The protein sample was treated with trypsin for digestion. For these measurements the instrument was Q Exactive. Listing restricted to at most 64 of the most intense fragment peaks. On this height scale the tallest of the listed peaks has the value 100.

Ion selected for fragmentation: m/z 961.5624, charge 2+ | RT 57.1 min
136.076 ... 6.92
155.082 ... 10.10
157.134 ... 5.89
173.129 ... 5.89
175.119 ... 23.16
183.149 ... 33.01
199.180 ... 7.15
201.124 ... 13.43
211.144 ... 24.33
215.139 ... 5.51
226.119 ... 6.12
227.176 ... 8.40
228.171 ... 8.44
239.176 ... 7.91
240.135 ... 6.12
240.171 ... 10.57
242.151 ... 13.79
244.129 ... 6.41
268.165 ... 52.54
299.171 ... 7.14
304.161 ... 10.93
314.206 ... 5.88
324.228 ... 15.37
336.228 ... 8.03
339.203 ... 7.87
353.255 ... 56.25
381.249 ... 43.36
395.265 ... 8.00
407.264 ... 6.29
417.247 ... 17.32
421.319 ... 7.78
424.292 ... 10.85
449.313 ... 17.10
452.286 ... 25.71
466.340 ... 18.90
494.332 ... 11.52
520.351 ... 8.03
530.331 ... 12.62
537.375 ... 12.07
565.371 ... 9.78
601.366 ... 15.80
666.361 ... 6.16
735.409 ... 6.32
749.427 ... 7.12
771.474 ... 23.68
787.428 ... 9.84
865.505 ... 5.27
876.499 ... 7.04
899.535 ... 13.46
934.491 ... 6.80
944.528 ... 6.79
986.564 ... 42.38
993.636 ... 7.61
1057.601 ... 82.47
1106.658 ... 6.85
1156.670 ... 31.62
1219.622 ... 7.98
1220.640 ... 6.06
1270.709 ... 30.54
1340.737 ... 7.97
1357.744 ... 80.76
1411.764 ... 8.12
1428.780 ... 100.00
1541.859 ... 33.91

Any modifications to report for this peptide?
No, none.

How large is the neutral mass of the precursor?
1921.110 Da, from (m/z − 1.00728) × 2.

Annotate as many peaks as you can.
internal GP: 155.082
internal LS-CO: 173.129
y(1): 175.119
internal PL-CO: 183.149
internal LL-CO: 199.180
internal LS: 201.124
internal PL: 211.144
internal LL: 227.176
a(3): 240.171
internal GLA: 242.151
b(3): 268.165
internal QGL: 299.171
y(2): 304.161
internal LLS: 314.206
internal PLL: 324.228
a(4): 353.255
b(4): 381.249
y(3): 417.247
a(5): 466.340
b(5): 494.332
y(4): 530.331
y(5): 601.366
y(7): 771.474
b(9): 865.505
y(17)++: 876.499
y(8): 899.535
y(9): 986.564
y(10): 1057.601
y(14)-NH3: 1411.764
y(14): 1428.780
y(15): 1541.859

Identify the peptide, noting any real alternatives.
IGPLLLSNGASQGLALIER
Est. probability: 0.90

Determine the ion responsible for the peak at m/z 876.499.
You are looking at y(17)++ at m/z 876.499, which corresponds to the last 17 residues (PLLLSNGASQGLALIER), charge 2+.

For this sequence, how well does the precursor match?
Theory gives m/z 961.5571; the error is then +5.5 ppm.